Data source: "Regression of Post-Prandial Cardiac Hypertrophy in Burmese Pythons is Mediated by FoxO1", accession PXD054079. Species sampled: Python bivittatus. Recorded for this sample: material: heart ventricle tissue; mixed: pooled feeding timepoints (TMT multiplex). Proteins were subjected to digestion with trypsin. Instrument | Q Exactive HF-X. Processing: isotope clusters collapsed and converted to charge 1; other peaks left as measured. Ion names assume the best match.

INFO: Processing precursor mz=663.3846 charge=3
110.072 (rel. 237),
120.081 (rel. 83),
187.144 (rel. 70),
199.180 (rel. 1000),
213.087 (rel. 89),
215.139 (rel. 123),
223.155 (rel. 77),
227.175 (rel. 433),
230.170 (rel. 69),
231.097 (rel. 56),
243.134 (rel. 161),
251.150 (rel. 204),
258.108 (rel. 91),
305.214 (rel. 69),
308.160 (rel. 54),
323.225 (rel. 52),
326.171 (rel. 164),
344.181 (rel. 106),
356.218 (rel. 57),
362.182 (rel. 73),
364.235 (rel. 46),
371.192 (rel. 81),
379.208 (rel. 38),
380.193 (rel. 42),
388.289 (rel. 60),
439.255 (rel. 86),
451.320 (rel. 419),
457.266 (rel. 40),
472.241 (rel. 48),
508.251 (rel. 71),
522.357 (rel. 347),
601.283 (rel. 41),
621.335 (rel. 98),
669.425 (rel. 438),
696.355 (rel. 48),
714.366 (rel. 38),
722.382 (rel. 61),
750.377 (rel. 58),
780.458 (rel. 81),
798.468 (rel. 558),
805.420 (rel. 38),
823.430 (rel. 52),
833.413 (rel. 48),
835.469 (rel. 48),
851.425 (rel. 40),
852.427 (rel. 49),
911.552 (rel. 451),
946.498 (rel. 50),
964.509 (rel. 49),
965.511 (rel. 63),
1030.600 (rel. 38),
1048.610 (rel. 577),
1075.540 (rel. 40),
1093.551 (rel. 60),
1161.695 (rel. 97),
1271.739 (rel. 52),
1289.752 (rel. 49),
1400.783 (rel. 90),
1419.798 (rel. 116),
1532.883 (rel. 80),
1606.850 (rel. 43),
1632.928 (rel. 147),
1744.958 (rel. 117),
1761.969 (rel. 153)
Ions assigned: [(110.072, "immonium H"), (120.081, "immonium F"), (187.144, "int. TI-CO"), (199.180, "a2"), (213.087, "int. ET-H2O"), (215.139, "int. TI"), (223.155, "int. LH-CO"), (227.175, "b2"), (231.097, "int. ET"), (243.134, "int. LE"), (251.150, "int. LH"), (258.108, "int. EQ"), (305.214, "cleaved tag"), (326.171, "int. LET-H2O"), (344.181, "int. LET"), (356.218, "b3"), (362.182, "int. HLE-H2O"), (364.235, "int. LHL"), (371.192, "int. IEQ"), (379.208, "int. QLH"), (380.193, "int. HLE"), (439.255, "b4-H2O"), (451.320, "y1"), (457.266, "b4"), (472.241, "int. TIEQ"), (508.251, "int. EQLH"), (522.357, "y2"), (669.425, "y3"), (780.458, "y4-H2O"), (798.468, "y4"), (911.552, "y5"), (1030.600, "y6-H2O"), (1048.610, "y6"), (1161.695, "y7"), (1271.739, "y8-H2O"), (1289.752, "y8"), (1400.783, "y9-H2O"), (1632.928, "y11"), (1744.958, "y12-NH3"), (1761.969, "y12")]
Matches:
#1 LLETIEQLHLEFAK[+304.2071], probability 0.99
Backbone bonds with an ion: 11 of 13 | Residues the ladder does not order: I5-E6